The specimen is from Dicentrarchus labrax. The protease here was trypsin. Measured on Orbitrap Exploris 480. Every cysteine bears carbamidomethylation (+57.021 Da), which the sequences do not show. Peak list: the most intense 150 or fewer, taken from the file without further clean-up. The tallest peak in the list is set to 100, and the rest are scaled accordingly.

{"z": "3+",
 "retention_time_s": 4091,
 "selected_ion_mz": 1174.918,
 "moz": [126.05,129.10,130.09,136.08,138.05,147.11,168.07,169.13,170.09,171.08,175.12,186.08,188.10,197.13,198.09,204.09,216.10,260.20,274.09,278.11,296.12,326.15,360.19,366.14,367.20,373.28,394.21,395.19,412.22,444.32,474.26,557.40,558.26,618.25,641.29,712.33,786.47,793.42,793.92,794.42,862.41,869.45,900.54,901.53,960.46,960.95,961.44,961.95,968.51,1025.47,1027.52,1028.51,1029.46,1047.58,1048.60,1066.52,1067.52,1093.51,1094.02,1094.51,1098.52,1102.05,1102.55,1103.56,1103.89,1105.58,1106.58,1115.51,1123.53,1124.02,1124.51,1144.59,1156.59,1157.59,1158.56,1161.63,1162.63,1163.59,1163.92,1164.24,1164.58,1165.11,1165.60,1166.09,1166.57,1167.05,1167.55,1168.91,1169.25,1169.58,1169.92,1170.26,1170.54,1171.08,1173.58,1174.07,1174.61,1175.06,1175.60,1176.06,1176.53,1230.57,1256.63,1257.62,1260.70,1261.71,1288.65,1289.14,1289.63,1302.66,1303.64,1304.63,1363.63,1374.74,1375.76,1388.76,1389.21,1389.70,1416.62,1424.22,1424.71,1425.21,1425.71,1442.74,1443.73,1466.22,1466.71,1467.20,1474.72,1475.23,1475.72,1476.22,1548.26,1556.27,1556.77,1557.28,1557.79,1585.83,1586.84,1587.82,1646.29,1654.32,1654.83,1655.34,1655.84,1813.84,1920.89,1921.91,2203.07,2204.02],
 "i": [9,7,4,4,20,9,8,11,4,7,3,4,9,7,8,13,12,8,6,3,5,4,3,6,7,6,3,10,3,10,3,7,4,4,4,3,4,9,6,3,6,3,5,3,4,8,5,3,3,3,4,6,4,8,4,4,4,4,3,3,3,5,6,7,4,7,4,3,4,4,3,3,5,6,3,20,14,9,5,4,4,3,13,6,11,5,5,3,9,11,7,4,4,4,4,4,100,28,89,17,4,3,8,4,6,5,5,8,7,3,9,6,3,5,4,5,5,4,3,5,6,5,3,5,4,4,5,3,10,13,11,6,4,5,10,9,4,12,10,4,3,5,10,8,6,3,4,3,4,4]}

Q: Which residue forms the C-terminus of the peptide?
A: K, that is, lysine.

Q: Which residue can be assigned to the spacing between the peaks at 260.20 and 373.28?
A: It works out to 113.08, which fits leucine or isoleucine (L/I) (residue mass 113.08).

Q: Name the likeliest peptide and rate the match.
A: QSPVYTASIHVHPEYNNPNNVNFNNDIALIK
Assignment confidence: high
Competing matches: -

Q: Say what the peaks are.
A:
| m/z | ion |
|---|---|
| 129.10 | y1-H2O |
| 130.09 | y1-NH3 |
| 136.08 | imm. Y |
| 147.11 | y1 |
| 169.13 | internal-PV-CO |
| 188.10 | a2 |
| 197.13 | internal-PV |
| 198.09 | b2-H2O |
| 216.10 | b2 |
| 260.20 | y2 |
| 278.11 | internal-YN |
| 296.12 | b3-NH3 |
| 326.15 | internal-NNP |
| 360.19 | internal-PVY |
| 373.28 | y3 |
| 394.21 | b4-H2O |
| 395.19 | b4-NH3 |
| 412.22 | b4 |
| 444.32 | y4 |
| 557.40 | y5 |
| 558.26 | b5-NH3 |
| 618.25 | internal-PEYNN |
| 786.47 | y7 |
| 793.42 | y14 2+ |
| 793.92 | y14 2+ iso1 |
| 794.42 | y14 2+ iso2 |
| 960.46 | b17-H2O 2+ |
| 960.95 | b17-NH3 2+ |
| 1047.58 | y9 |
| 1066.52 | b10-H2O |
| 1067.52 | b10-H2O iso1 |
| 1102.05 | y19 2+ |
| 1102.55 | y19 2+ iso1 |
| 1123.53 | b20-NH3 2+ |
| 1124.02 | b20-NH3 2+ iso1 |
| 1124.51 | b20-NH3 2+ iso2 |
| 1144.59 | y10-NH3 |
| 1161.63 | y10 |
| 1162.63 | y10 iso1 |
| 1165.60 | b11-H2O |
| 1166.57 | b11-NH3 |
| 1168.91 | prec-H2O 3+ |
| 1169.25 | prec-NH3 3+ |
| 1169.58 | prec-NH3 3+ iso1 |
| 1169.92 | prec-NH3 3+ iso2 |
| 1170.26 | prec-NH3 3+ iso3 |
| 1260.70 | y11 |
| 1261.71 | y11 iso1 |
| 1288.65 | y22 2+ |
| 1289.14 | y22 2+ iso1 |
| 1302.66 | b12-H2O |
| 1303.64 | b12-NH3 |
| 1374.74 | y12 |
| 1424.22 | y25 2+ |
| 1424.71 | y25 2+ iso1 |
| 1425.21 | y25 2+ iso2 |
| 1425.71 | y25 2+ iso3 |
| 1466.22 | y26-NH3 2+ |
| 1466.71 | y26-NH3 2+ iso1 |
| 1474.72 | y26 2+ |
| 1475.23 | y26 2+ iso1 |
| 1475.72 | y26 2+ iso2 |
| 1476.22 | y26 2+ iso3 |
| 1556.27 | y27 2+ |
| 1556.77 | y27 2+ iso1 |
| 1557.28 | y27 2+ iso2 |
| 1557.79 | y27 2+ iso3 |
| 1585.83 | y14 |
| 1586.84 | y14 iso1 |
| 1654.32 | y29 2+ |
| 1654.83 | y29 2+ iso1 |
| 1655.34 | y29 2+ iso2 |
| 1655.84 | y29 2+ iso3 |
| 1920.89 | b17-NH3 |
| 2203.07 | y19 |

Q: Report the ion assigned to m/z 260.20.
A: That peak, m/z 260.20, is y2: the last 2 residues (IK), charge 1+.

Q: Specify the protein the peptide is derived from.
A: Vitamin K-dependent protein C (A0A8C4GQZ9), residues 856 to 886; it is shared, with other genes numbering 6.